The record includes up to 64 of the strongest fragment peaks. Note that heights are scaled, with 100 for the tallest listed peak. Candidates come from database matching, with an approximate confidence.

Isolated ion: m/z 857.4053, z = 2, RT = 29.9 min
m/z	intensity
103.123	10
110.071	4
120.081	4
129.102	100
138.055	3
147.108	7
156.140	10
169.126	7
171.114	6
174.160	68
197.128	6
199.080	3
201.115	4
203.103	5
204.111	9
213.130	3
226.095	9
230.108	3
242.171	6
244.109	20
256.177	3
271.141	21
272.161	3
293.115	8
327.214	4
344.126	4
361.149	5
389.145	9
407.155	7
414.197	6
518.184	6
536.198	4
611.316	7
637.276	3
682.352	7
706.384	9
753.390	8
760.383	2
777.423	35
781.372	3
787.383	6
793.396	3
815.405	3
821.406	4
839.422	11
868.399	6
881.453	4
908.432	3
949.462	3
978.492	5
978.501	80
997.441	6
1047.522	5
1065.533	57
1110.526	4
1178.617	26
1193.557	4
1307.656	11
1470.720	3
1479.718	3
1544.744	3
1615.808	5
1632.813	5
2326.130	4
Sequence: ENYELSPQAASSYVR
Estimated confidence: high
Modifications: none | Calculated monoisotopic mass: 1712.8006 Da | Precursor error: -2.6 ppm | Precursor neutral mass: 1712.796 Da | Residues the ladder does not order: E1-N2, S11-R15
Labelled peaks:
- y(2)-H2O, 256.177
- int. QAA, 271.141
- b(3)-H2O, 389.145
- b(3), 407.155
- b(4)-H2O, 518.184
- b(4), 536.198
- y(5), 611.316
- y(6), 682.352
- y(7), 753.390
- y(8), 881.453
- y(9), 978.501
- y(10)-H2O, 1047.522
- y(10), 1065.533
- y(11), 1178.617
- y(12), 1307.656
- y(13), 1470.720

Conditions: Protein cleavage by trypsin.